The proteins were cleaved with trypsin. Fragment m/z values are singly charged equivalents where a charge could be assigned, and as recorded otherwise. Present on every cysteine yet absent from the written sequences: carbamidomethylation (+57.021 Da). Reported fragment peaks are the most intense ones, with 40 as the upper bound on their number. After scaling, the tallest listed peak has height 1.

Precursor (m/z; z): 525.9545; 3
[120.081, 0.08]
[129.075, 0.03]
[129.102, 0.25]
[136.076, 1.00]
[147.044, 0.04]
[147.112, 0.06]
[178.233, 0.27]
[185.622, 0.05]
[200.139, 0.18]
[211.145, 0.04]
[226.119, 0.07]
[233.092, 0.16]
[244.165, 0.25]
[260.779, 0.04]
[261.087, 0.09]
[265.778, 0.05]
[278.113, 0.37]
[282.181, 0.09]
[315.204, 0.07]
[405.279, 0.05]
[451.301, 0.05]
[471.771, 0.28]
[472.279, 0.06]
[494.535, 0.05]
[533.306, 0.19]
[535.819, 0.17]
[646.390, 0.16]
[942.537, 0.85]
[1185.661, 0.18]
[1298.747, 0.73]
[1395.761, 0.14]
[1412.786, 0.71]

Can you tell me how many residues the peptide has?
13 amino acid residues.

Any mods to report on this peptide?
No, none.

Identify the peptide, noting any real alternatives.
YNIDKPQALETRK
Probability correct: 99%
Other possibilities: none

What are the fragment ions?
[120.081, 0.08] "none"
[129.075, 0.03] "none"
[129.102, 0.25] "y1-H2O"
[136.076, 1.00] "imm Y"
[147.044, 0.04] "none"
[147.112, 0.06] "y1"
[178.233, 0.27] "none"
[185.622, 0.05] "none"
[200.139, 0.18] "none"
[211.145, 0.04] "none"
[226.119, 0.07] "int. PQ"
[233.092, 0.16] "none"
[244.165, 0.25] "none"
[260.779, 0.04] "none"
[261.087, 0.09] "b2-NH3"
[265.778, 0.05] "none"
[278.113, 0.37] "b2"
[282.181, 0.09] "none"
[315.204, 0.07] "none"
[405.279, 0.05] "none"
[451.301, 0.05] "none"
[471.771, 0.28] "y8²⁺"
[472.279, 0.06] "none"
[494.535, 0.05] "none"
[533.306, 0.19] "y4"
[535.819, 0.17] "y9²⁺"
[646.390, 0.16] "y5"
[942.537, 0.85] "y8"
[1185.661, 0.18] "y10"
[1298.747, 0.73] "y11"
[1395.761, 0.14] "y12-NH3"
[1412.786, 0.71] "y12"

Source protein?
Succinate dehydrogenase assembly factor 2, mitochondrial (LOC113508291, A0A7E5X3N2, Trichoplusia ni), residues 43 to 55.

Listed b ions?
b2.

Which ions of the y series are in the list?
y1, y4, y5, y8, y9, y10, y11 and y12.